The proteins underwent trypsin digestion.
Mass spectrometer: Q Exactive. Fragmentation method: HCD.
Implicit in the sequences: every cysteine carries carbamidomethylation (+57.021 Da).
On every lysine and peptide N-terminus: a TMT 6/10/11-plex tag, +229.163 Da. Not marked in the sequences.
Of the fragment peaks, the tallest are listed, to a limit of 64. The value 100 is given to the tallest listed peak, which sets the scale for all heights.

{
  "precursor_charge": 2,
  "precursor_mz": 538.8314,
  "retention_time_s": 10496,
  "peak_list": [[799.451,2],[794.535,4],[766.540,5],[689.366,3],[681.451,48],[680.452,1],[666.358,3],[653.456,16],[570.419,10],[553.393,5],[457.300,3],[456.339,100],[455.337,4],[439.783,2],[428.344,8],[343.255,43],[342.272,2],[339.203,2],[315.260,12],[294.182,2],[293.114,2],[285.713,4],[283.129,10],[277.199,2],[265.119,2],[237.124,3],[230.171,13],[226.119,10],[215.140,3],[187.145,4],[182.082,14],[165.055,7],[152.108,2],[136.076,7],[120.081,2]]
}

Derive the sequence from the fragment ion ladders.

Neutral mass 1075.648 Da (precursor m/z 538.8314, 2+).

b series, N-terminal residue first, counted from a proton (1.007):
b1 343.255: +342.248 = L/I with the terminal +229.16
b2 456.339: +113.084 = L/I
b3 553.393: +97.054 = P
b4 681.451: +128.058 = Q
b5 794.535: +113.084 = L/I
Step from the final b ion to the whole peptide (MH+ - H2O): 264.11 = a gap consistent with T + Y

These steps get as far as LLPQL[264.11 Da], leaving the gaps open. Read L as L or I.

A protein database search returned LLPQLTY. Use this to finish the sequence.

Gap 264.11 -> TY (264.111)
Calculated mass 1075.648 Da; observed 1075.648 Da.

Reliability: 95%
Peak assignments:
136.076,imm Y
182.082,y1
187.145,int(LT-CO)
215.140,int(LT)
226.119,int(PQ)
230.171,intact tag
265.119,y2-H2O
283.129,y2
315.260,a1
339.203,int(LPQ)
343.255,b1
428.344,a2
456.339,b2
553.393,b3
653.456,a4
681.451,b4
766.540,a5
794.535,b5